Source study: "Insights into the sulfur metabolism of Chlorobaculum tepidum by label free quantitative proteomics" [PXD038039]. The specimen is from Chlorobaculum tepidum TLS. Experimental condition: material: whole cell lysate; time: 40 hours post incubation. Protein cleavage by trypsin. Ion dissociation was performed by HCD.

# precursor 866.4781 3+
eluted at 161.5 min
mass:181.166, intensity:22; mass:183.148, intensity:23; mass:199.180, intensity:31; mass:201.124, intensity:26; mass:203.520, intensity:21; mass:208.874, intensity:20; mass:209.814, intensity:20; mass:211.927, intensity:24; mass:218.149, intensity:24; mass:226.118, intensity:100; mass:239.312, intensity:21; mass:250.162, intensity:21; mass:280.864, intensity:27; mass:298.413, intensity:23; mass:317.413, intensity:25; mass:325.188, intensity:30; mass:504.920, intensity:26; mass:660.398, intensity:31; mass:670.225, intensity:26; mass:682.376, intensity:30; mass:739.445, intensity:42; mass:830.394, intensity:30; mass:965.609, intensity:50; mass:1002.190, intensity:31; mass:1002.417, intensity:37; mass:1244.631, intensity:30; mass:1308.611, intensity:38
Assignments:
218.15 → y(2) +AK
660.40 → y(6)
1308.61 → y(12)
739.45 → b(7)
965.61 → b(9) +LL
201.12 → y(2)-NH3
1244.63 → y(12)-CH4SO
325.19 → int(PQV)
Ranked matches:
1. KIVAAQQLLPQVTM(ox)DDAVLTDIAK, 60%
Neutral mass: 2596.412 Da